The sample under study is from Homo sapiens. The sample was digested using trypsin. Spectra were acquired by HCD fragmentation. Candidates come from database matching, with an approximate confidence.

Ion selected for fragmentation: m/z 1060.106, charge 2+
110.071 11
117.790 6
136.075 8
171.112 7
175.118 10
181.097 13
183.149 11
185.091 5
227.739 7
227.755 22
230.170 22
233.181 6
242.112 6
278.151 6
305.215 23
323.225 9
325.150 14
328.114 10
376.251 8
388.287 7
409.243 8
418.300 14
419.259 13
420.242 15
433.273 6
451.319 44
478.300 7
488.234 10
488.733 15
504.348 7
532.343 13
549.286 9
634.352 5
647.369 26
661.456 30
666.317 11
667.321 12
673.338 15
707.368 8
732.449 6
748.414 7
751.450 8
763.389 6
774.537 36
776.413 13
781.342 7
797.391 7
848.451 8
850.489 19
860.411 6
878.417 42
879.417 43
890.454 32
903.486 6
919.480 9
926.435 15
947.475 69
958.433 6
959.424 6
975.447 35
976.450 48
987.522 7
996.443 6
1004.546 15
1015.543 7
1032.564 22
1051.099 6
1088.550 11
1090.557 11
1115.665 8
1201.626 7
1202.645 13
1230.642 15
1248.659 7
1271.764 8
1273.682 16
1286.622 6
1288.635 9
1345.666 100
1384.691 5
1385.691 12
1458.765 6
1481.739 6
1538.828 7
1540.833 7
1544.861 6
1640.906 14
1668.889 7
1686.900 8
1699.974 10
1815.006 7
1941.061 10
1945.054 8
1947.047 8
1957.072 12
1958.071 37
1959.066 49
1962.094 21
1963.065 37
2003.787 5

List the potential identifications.
(+304.21)-DEWLRPEDLPIK(+304.21)
P(correct): 0.99
Lower-ranked matches: none

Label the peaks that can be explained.
  305.215 intact tag
  420.242 b1
  451.319 y1
  549.286 b2
  661.456 y3
  673.338 b8(2+)
  707.368 a3
  774.537 y4
  848.451 b4
  850.489 y11(2+)
  987.522 b5-NH3
  1004.546 b5
  1051.099 parent-H2O(2+)
  1115.665 y7
  1202.645 a7
  1230.642 b7
  1271.764 y8
  1345.666 b8
  1458.765 b9
  1640.906 a11
  1668.889 b11
  1699.974 y11

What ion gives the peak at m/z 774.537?
m/z 774.537 = y4; the last 4 residues (LPIK), charge 1+.